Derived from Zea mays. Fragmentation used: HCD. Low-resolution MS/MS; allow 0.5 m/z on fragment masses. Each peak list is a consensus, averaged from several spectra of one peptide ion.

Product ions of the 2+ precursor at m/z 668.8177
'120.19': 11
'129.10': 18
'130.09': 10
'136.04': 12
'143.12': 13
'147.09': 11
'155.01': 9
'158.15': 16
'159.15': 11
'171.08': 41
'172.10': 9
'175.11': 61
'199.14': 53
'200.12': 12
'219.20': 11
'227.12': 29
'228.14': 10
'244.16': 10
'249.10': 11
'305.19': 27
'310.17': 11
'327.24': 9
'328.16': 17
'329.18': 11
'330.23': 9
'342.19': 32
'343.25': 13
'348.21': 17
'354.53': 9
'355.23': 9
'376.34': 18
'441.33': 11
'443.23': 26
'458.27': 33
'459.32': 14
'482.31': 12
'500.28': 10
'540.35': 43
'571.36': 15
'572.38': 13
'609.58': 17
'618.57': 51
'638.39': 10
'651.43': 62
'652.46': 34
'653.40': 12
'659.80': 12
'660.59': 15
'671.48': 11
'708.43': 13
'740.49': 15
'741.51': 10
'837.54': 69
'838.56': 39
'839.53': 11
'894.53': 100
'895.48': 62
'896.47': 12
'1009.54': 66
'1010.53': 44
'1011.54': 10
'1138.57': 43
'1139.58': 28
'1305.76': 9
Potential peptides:
#1 TPEDGPAPNPWR (confidence 99%)
Chemical formula: C59H85N17O19; Theoretical neutral mass: 1335.6208 Da; Matched intensity: 65%; Bond coverage: 9 of 11
Peaks accounted for:
| m/z | ion |
|---|---|
| 158.15 | y(1)-NH3 |
| 159.15 | imm W |
| 171.08 | a(2) |
| 175.11 | y(1) |
| 199.14 | b(2) |
| 310.17 | b(3)-H2O |
| 328.16 | b(3) |
| 441.33 | y(3)-NH3 |
| 443.23 | b(4) |
| 458.27 | y(3) |
| 459.32 | y(3) M+1 |
| 482.31 | b(5)-H2O |
| 500.28 | b(5) |
| 572.38 | y(4) |
| 618.57 | y(11)++ |
| 651.43 | y(5)-H2O |
| 652.46 | y(5)-H2O M+1 |
| 659.80 | prec-H2O++ |
| 740.49 | y(6) |
| 837.54 | y(7) |
| 838.56 | y(7) M+1 |
| 894.53 | y(8) |
| 895.48 | y(8) M+1 |
| 1009.54 | y(9) |
| 1010.53 | y(9) M+1 |
| 1138.57 | y(10) |
| 1139.58 | y(10) M+1 |